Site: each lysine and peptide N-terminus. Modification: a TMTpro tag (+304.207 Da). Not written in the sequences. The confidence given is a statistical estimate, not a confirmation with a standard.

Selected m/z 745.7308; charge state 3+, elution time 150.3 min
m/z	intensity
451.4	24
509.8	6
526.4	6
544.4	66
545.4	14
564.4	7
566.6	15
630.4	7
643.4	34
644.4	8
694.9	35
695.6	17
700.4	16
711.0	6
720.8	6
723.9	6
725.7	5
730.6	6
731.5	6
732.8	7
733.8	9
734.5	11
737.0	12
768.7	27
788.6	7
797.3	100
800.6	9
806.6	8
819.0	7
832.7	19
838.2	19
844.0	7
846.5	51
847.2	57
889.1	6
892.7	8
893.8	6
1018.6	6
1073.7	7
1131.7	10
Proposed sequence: LALTEWLQEFGVPHQY
Probability correct: 90%
PTMs: only the fixed ones
Theoretical neutral mass: 2234.1696 Da
Matched intensity: 60%
Backbone bonds with an ion: 7 of 15
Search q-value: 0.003
Source protein: Protein O-GlcNAcase (OGA, O60502)
Protein's organism: Homo sapiens
Termini: one end was not made by the enzyme
Order not fixed by the main ion series: L1-E5, W6-L7, P13-Y16
Peak labels: y(4)-18 (526.4), y(4) (544.4), y(4) isotope (545.4), b(7)^2+ (566.6), b(8)^2+ (630.4), y(5) (643.4), y(5) isotope (644.4), b(9)^2+ (694.9), y(6) (700.4), b(10)^2+ (768.7), b(11)^2+ (797.3), b(5) (832.7), b(12)^2+ (846.5), b(7) (1131.7)

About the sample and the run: Material from Homo sapiens was analysed. Sample conditions: strain: HEK293T; material: cultured cells; extract: AHA-labelled newly synthesized proteins, streptavidin enrichment. enzyme=trypsin. Instrument used: Orbitrap Fusion Lumos. Fragmentation used: CID. Fragment m/z values are accurate only to about 0.5.